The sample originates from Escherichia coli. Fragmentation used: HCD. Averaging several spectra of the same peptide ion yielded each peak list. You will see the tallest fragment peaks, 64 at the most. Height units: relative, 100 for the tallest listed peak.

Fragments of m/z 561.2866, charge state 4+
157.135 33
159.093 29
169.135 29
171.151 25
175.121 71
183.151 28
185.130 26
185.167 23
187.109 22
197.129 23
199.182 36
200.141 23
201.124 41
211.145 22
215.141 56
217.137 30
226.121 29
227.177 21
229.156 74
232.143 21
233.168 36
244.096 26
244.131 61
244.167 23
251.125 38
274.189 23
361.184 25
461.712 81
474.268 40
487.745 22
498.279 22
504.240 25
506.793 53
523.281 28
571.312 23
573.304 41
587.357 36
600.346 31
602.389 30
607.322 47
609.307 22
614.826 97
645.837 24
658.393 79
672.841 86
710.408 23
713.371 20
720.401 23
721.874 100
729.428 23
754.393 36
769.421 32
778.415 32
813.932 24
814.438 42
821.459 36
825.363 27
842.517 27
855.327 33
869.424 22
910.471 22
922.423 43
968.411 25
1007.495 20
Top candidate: GADLMQALVDSELQPSRGQAR (high)
PTMs: none | Theoretical neutral mass: 2241.1172 Da | Matched intensity: 27% | Cleavages seen: 9 of 20 | Protein: Tyrosine--tRNA ligase (tyrS, P0AGJ9) | Organism: Escherichia coli
Interpreted peaks: 175.121 y1 | 244.096 b3 | 498.279 y9-NH3++ | 506.793 y9++ | 571.312 y10++ | 587.357 y5 | 614.826 y11++ | 713.371 y13-NH3++ | 721.874 y13++ | 754.393 y7-NH3 | 769.421 y14-H2O++ | 778.415 y14++ | 813.932 y15++ | 814.438 y15++ iso1